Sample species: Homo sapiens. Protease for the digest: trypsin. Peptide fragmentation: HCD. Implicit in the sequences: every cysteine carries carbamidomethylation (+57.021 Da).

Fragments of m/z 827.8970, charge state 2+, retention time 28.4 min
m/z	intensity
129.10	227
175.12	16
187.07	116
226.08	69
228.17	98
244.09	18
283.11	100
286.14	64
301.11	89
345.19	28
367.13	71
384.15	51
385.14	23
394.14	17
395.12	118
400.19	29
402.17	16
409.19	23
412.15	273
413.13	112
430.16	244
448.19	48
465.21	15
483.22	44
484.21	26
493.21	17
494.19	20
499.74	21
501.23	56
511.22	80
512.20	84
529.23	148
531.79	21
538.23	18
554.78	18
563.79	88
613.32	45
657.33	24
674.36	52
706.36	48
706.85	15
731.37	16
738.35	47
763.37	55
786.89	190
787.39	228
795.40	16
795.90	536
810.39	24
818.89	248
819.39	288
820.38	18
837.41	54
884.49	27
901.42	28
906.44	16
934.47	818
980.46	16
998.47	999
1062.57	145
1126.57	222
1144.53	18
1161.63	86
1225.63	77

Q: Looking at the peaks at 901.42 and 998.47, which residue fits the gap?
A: Gap 97.05: proline (P), residue mass 97.05.

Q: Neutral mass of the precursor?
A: Neutral mass: 1653.779 Da; formula: (m/z − 1.00728) × 2.

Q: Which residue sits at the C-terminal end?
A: The residue is arginine (R).

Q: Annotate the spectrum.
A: y1 (175.12), y3 (409.19), y4 (538.23), y6 (738.35), y7 (901.42), y8 (998.47), y8²⁺ (499.74), y9 (1126.57), y9²⁺ (563.79), y10 (1225.63), y10²⁺ (613.32), y12²⁺ (706.36), y13²⁺ (763.37), b2 (244.09), b3 (301.11), b4 (430.16), b5 (529.23), b6 (657.33), y3-CH4SO (345.19), y6-CH4SO (674.36), y7-CH4SO (837.41), y8-CH4SO (934.47), y8-H2O (980.46), y9-CH4SO (1062.57), y9-H2O²⁺ (554.78), y10-CH4SO (1161.63), y13-CH4SO²⁺ (731.37), b2-H2O (226.08), b3-H2O (283.11), b4-H2O (412.15), b4-NH3 (413.13), b5-H2O (511.22), b5-NH3 (512.20), a5 (501.23), p-CH4SO²⁺ (795.90), p-H2O²⁺ (818.89), p-NH3²⁺ (819.39), GE internal (187.07), VK internal (228.17), GEV internal (286.14), NGEV internal (400.19)

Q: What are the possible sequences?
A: ENGEVKPYSIEM[+15.9949]SR
Match confidence: 0.99
Also possible: none found